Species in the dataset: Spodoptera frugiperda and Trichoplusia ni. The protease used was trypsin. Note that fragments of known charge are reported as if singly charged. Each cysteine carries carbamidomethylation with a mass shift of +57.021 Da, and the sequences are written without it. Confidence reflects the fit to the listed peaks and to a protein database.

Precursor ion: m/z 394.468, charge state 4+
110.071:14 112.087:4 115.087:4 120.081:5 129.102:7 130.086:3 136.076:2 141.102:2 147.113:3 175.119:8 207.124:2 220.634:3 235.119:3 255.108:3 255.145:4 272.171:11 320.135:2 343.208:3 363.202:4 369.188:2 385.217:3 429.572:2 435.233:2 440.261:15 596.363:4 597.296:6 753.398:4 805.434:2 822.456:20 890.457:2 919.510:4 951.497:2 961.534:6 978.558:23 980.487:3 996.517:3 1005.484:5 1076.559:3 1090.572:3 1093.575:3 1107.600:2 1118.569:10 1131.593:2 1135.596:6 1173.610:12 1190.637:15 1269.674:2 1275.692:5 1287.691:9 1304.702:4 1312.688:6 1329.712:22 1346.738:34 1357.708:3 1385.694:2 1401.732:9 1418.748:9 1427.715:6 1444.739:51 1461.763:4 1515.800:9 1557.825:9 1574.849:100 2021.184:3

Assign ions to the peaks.
175.119 is y1 +R, 272.171 is y2 +P, 343.208 is y3 +A, 440.261 is y4 +P, 220.634 is y4(2+), 596.363 is y5 +R, 363.202 is y6(2+) +E, 822.456 is y7 +P, 978.558 is y8 +R, 1093.575 is y9 +D, 1190.637 is y10 +P, 1346.738 is y11 +R, 1461.763 is y12 +D, 385.217 is b3 +LDR, 597.296 is b5 +PD, 753.398 is b6 +R, 1135.596 is b9 +PER, 435.233 is b11(3+) +PA, 255.145 is y2-NH3, 805.434 is y7-NH3, 961.534 is y8-NH3, 1076.559 is y9-NH3, 1173.610 is y10-NH3, 1329.712 is y11-NH3, 1444.739 is y12-NH3, 1118.569 is b9-NH3, 1107.600 is a9, 1574.849 is precursor, 369.188 is internal DRP, 112.087 is imm(R-NH3)

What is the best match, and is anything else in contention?
LDRPDRPERPAPR
Chance of being right: 0.99

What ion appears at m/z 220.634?
That's y4(2+) at m/z 220.634, in other words the last 4 residues (PAPR), charge 2+.